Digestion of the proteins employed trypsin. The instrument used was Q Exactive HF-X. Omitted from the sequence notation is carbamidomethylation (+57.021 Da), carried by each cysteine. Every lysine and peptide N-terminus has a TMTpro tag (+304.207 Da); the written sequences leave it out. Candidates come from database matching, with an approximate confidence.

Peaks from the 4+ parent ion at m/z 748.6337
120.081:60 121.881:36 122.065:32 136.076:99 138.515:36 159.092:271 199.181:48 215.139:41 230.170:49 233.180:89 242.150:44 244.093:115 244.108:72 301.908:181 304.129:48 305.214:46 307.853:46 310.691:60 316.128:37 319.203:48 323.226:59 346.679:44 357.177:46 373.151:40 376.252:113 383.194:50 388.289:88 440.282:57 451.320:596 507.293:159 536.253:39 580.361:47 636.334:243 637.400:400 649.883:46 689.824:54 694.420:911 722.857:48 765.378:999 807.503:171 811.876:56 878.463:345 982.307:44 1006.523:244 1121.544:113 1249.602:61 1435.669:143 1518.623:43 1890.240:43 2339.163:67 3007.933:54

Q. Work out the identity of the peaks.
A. 451.320 -> y1 | 637.400 -> y2 | 319.203 -> y2^2 | 694.420 -> y3 | 807.503 -> y4 | 376.252 -> b1 | 507.293 -> b2 | 636.334 -> b3 | 765.378 -> b4 | 878.463 -> b5 | 1006.523 -> b6 | 1121.544 -> b7 | 1249.602 -> b8 | 1435.669 -> b10 | 310.691 -> y2-NH3^2 | 2339.163 -> y17-NH3 | 242.150 -> int. LQ | 244.093 -> int. QD | 244.108 -> int. GW | 316.128 -> int. WE | 357.177 -> int. LQD | 373.151 -> int. EGW | 136.076 -> Imm-Y | 159.092 -> Imm-W | 305.214 -> cleaved tag

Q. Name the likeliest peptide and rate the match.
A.
1. AMEELQDQEGWEYASLIGWK (confidence 0.99)

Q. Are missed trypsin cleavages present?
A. Missed cleavages: none.